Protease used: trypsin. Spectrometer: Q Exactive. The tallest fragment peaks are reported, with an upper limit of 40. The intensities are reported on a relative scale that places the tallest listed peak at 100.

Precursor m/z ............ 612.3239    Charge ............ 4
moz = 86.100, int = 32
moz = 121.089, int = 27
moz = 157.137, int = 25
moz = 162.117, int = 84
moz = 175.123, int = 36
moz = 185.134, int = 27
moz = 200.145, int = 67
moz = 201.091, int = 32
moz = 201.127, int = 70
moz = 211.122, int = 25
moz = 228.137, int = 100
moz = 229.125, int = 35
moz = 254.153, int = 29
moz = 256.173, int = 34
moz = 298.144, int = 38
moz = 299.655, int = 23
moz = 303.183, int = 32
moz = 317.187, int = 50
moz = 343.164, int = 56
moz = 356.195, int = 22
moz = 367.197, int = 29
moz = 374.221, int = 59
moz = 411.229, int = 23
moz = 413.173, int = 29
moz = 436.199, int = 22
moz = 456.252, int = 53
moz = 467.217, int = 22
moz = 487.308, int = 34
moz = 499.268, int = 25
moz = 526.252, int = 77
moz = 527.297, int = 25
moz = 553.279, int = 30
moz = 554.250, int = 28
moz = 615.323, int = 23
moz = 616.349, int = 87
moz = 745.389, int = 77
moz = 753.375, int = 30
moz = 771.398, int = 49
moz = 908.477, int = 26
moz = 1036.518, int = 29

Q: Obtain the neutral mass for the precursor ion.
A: 2445.266 Da, i.e. (m/z − 1.00728) × 4.

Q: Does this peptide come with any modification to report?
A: None.

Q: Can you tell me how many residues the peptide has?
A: Residue count: 21.

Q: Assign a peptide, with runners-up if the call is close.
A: NLDLDSIIAEVRAQYEEIAQR
P(correct): 0.99

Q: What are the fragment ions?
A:
- 86.100: immonium L/I
- 157.137: IA-CO internal
- 175.123: y1
- 185.134: IA internal
- 200.145: a2
- 201.091: AE internal
- 201.127: SI internal
- 228.137: b2
- 229.125: LD internal
- 303.183: y2
- 343.164: b3
- 374.221: y3
- 456.252: b4
- 487.308: y4
- 553.279: b5-H2O
- 554.250: b5-NH3
- 616.349: y5
- 745.389: y6
- 753.375: b7-H2O
- 771.398: b7
- 908.477: y7
- 1036.518: y8